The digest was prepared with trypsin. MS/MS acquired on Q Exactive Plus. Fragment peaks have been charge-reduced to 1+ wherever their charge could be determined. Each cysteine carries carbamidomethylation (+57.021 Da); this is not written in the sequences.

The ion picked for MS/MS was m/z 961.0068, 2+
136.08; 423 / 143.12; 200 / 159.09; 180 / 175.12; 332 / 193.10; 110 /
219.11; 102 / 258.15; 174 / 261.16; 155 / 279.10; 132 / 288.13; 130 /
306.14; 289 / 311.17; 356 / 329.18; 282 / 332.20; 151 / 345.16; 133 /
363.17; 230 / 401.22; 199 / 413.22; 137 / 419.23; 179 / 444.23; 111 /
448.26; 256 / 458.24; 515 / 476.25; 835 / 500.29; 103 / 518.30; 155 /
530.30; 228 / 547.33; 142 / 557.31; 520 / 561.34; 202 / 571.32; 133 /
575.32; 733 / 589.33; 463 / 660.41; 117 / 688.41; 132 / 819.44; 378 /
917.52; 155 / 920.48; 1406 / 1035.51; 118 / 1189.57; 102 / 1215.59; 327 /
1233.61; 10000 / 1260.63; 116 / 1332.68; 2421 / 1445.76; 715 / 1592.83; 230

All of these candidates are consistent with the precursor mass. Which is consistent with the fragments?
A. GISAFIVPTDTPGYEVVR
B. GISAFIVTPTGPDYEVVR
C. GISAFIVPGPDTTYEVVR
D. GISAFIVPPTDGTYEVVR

The answer is A, GISAFIVPTDTPGYEVVR. Ion types: b and y; matched: 13 for A, 11 for B, 10 for C and 10 for D.

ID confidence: very high
Identified fragments: 136.08 [Y immonium], 143.12 [a2], 175.12 [y1], 219.11 [AF internal], 258.15 [b3], 261.16 [FI internal], 288.13 [SAF-H2O internal], 306.14 [SAF internal], 311.17 [b4-H2O], 329.18 [b4], 332.20 [AFI internal], 419.23 [ISAF internal], 448.26 [a5], 458.24 [b5-H2O], 476.25 [b5], 561.34 [a6], 571.32 [b6-H2O], 589.33 [b6], 660.41 [a7], 688.41 [b7], 819.44 [y7], 920.48 [y8], 1035.51 [y9], 1215.59 [y11-H2O], 1233.61 [y11], 1332.68 [y12], 1445.76 [y13], 1592.83 [y14]